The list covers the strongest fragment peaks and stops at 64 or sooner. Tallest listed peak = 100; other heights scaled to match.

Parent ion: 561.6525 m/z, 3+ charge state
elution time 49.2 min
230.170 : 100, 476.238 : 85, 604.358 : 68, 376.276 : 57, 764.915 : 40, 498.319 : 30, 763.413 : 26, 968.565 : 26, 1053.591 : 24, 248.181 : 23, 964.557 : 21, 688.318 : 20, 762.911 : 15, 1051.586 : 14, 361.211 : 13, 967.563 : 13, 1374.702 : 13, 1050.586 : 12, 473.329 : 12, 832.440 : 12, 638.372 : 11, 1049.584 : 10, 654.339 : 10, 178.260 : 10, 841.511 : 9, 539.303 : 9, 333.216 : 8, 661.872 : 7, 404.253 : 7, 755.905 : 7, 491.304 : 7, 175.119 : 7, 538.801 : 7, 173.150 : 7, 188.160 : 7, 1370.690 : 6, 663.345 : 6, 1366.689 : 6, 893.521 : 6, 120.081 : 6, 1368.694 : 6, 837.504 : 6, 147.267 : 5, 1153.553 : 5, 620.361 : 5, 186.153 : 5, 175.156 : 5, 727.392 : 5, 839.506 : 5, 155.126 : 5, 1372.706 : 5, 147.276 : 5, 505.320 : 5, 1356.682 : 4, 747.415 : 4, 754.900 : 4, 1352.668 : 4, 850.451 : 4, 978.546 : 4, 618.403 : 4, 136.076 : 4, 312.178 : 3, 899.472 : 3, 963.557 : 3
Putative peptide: [+229.1629]-MDPDK[+229.1629]FDK[+229.1629]
Certainty: 0.99
Close rivals: none
Mods: a TMT 6/10/11-plex tag on the N-terminus, a TMT 6/10/11-plex tag on K5 and a TMT 6/10/11-plex tag on K8; Explained intensity: 50%; Bond coverage: 6 of 7; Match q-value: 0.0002; Neutral mass: 1681.936 Da
Assignments:
ion	m/z
imm(F)	120.081
cleaved tag	230.170
a1	333.216
b1	361.211
y1	376.276
b2	476.238
y2	491.304
y4²⁺	498.319
y6²⁺	604.358
y3-H2O	620.361
y3	638.372
b7²⁺	654.339
y7²⁺	661.872
b4	688.318
int(PDK[+229.1629]FD)	832.440

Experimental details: The sample was prepared from Cricetulus griseus. Experimental condition: tmt channels: CHO-K1-IgG cells, CHL-YN-IgG cells, lung tissue (triplicates); fraction: 12. Digestion: trypsin. Tandem mass spectra were obtained on Orbitrap Fusion Lumos by means of HCD fragmentation.